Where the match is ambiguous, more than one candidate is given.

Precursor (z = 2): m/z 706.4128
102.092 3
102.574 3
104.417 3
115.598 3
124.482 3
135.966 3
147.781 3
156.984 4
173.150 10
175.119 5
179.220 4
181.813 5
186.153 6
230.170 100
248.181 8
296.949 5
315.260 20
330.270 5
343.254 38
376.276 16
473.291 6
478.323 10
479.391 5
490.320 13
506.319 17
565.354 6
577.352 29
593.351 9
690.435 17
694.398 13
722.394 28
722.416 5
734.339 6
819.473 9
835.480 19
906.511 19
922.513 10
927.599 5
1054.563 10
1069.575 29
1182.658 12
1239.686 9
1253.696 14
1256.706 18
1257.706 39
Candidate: [TMT6plex]-LYSEISNK[TMT6plex] [fairly confident]
Modifications: a TMT 6/10/11-plex tag on the N-terminus and a TMT 6/10/11-plex tag on K8
Formula: C58[13C]8H108N12[15N]2O19
Intensity explained: 68%
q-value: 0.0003
Precursor neutral mass: 1410.811 Da
Stretches of unproven order: none
Marked peaks:
230.170	whole tag
343.254	b1
1069.575	y7
577.352	y3
722.394	b4
315.260	a1
835.480	b5
906.511	y6
506.319	b2
690.435	y4
376.276	y1
490.320	y2
694.398	a4
922.513	b6
478.323	a2
593.351	b3
819.473	y5
473.291	y2-NH3
565.354	a3

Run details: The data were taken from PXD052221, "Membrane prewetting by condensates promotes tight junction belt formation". organism=Canis lupus familiaris. APEX2 biotin-phenol labelling, SP3 digestion with trypsin, TMT10plex labelling, high-pH fractionation into 6 fractions, nanoLC on Orbitrap Fusion Lumos, data-dependent acquisition. Protease for the digest: trypsin. MS used: Orbitrap Fusion Lumos.